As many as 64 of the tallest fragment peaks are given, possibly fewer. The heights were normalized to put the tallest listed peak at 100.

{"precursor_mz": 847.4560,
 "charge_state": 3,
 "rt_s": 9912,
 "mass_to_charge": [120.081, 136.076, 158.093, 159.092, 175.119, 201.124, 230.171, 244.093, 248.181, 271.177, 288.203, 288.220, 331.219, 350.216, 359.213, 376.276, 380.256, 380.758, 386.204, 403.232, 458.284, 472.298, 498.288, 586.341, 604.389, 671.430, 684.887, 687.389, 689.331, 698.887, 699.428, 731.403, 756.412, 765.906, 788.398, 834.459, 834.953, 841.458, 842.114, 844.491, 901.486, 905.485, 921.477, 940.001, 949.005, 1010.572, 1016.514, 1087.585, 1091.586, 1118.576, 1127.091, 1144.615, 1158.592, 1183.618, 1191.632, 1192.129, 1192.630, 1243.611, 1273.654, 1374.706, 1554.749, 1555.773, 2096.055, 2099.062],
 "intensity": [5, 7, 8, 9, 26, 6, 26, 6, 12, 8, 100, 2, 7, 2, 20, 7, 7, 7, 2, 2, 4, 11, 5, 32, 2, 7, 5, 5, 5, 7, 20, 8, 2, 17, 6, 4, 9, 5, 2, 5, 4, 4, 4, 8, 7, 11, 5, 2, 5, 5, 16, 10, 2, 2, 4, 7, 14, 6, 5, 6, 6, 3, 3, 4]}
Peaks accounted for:
* 175.119 = y1
* 288.203 = y2
* 403.232 = y3
* 731.403 = y6
* 844.491 = y7
* 1087.585 = y9
* 1144.615 = y10
* 1273.654 = y11
* 1374.706 = y12
* 765.906 = y13^2+
* 921.477 = y16^2+
* 1091.586 = y19^2+
* 359.213 = b1
* 472.298 = b2
* 586.341 = b3
* 699.428 = b4
* 1010.572 = b7
* 698.887 = b10^2+
* 905.485 = b14^2+
* 949.005 = b15^2+
* 1127.091 = b18^2+
* 158.093 = y1-17
* 271.177 = y2-17
* 386.204 = y3-17
* 940.001 = b15-18^2+
* 1118.576 = b18-17^2+
* 331.219 = a1
* 671.430 = a4
* 841.458 = prec-18^3+
* 201.124 = internal IS
* 244.093 = internal QD
* 159.092 = imm W
* 230.171 = cleaved tag
Match: [TMT6plex]-ELNLPVDRTEGGWISLQDLR (confidence 0.90)
Modifications: a TMT 6/10/11-plex tag on the N-terminus
Chemical formula: C109[13C]4H183N30[15N]O35
Calculated mass: 2539.3597 Da
Matched intensity: 72%
Backbone bonds with an ion: 15 of 19
Residues whose order the peaks leave open: P5-D7, G12-W13, L16-Q17

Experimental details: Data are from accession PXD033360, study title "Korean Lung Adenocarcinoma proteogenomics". Taxon: Homo sapiens. Conditions of this sample: material: lung tissue; clinical group: never-smoker lung adenocarcinoma without EGFR or ALK alteration; extract: tryptic peptides, high-pH reversed-phase fraction, global proteome; fraction: 16. The proteins were cleaved with trypsin. Instrument used: Q Exactive. Fragmentation used: HCD.